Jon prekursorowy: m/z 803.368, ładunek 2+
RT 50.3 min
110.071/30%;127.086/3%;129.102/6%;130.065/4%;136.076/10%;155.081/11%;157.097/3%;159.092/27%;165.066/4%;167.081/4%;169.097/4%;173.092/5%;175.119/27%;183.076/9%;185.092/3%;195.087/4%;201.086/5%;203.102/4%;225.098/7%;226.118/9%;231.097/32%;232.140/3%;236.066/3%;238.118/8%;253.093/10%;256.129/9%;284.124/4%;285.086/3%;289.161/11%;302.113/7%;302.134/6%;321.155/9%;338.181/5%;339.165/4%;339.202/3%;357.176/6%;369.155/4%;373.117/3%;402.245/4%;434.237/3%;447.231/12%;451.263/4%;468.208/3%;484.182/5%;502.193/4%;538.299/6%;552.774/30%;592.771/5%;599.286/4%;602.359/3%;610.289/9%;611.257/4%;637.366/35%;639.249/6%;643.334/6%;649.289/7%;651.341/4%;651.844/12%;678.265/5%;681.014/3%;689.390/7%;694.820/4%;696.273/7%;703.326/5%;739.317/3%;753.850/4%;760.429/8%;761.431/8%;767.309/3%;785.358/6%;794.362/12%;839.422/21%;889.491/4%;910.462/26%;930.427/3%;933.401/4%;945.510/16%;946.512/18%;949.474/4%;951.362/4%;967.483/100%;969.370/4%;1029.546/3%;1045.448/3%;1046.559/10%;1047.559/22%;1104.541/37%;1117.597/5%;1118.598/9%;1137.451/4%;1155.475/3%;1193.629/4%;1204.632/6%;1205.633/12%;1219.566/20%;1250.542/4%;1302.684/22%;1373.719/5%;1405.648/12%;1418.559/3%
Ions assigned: 175.119 y1, 338.181 y2, 451.263 y3, 538.299 y4, 637.366 y5, 839.422 y7, 910.462 y8, 967.483 y9, 1104.541 y10, 552.774 y10^2+, 1219.566 y11, 610.289 y11^2+, 1405.648 y12, 703.326 y12^2+, 753.850 y13^2+, 201.086 b2, 502.193 b4, 639.249 b5, 696.273 b6, 767.309 b7, 969.370 b9, 1155.475 b11, 321.155 y2-NH3, 434.237 y3-NH3, 949.474 y9-H2O, 694.820 y12-NH3^2+, 183.076 b2-H2O, 369.155 b3-H2O, 484.182 b4-H2O, 678.265 b6-H2O, 951.362 b9-H2O, 1137.451 b11-H2O, 1250.542 b12-H2O, 173.092 a2, 611.257 a5, 739.317 a7, 794.362 parent-H2O^2+, 195.087 internal HG, 225.098 internal DH-CO, 253.093 internal DH, 284.124 internal SDV-H2O, 302.113 internal WD, 302.134 internal SDV, 110.071 H immonium, 136.076 Y immonium, 159.092 W immonium
Putative peptide: [+42.0106]-GTWDHGASDVSLYR
Chance of being right: 99%
Theoretical neutral mass: 1604.7219 Da | Matched intensity: 59% | Source protein: Collagen alpha-1(XII) chain (COL12A1, Q99715) | Location: 1673-1686 | Protein's organism: Homo sapiens

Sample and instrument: The sample was sourced from Homo sapiens. Peptides were produced with trypsin as the protease. Method used for fragmentation: HCD.